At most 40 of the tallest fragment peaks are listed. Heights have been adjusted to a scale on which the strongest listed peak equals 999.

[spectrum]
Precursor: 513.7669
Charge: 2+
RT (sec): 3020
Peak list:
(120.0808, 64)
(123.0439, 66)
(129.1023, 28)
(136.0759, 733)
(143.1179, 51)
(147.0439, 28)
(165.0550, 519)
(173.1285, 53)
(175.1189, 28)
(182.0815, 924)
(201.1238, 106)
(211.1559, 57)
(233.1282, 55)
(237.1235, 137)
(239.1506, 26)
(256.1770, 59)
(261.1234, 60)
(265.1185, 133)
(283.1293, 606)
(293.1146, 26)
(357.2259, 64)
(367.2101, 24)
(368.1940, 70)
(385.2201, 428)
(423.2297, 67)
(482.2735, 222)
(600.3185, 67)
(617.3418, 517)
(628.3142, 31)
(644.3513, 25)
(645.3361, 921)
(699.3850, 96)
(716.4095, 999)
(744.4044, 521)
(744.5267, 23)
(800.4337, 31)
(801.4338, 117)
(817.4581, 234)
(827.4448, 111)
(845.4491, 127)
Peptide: RVEPYVTY - confident
PTMs: none | Molecular formula: C48H71N11O14 | Precursor mass error: +1.0 ppm | Bonds covered: 6 of 7 | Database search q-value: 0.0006 | Measured neutral mass: 1025.519 Da | Order not shown by the fragments: R1-V2
Matched peaks: imm Y = 136.0759 | internal VT-CO = 173.1285 | y1 = 182.0815 | internal VT = 201.1238 | b4-NH3^2 = 233.1282 | b2-NH3 = 239.1506 | b2 = 256.1770 | internal PY = 261.1234 | y2-H2O = 265.1185 | y2 = 283.1293 | a3 = 357.2259 | b3-H2O = 367.2101 | b3-NH3 = 368.1940 | b3 = 385.2201 | b7^2 = 423.2297 | b4 = 482.2735 | a5 = 617.3418 | b5-NH3 = 628.3142 | b5 = 645.3361 | a6 = 716.4095 | b6 = 744.4044 | a7 = 817.4581 | b7-H2O = 827.4448 | b7 = 845.4491

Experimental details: The sample was taken from Arabidopsis thaliana. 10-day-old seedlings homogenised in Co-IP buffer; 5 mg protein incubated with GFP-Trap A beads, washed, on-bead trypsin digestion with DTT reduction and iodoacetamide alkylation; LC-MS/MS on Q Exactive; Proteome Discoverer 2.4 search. Sample conditions: material: seedlings; genotype: expressing LTi6b-GFP; treatment: control bait LTi6b-GFP; time: 10 days old; extract: GFP-Trap immunoprecipitation, on-bead trypsin digest. Protein cleavage by trypsin. Acquisition details: instrument Q Exactive, fragmentation HCD.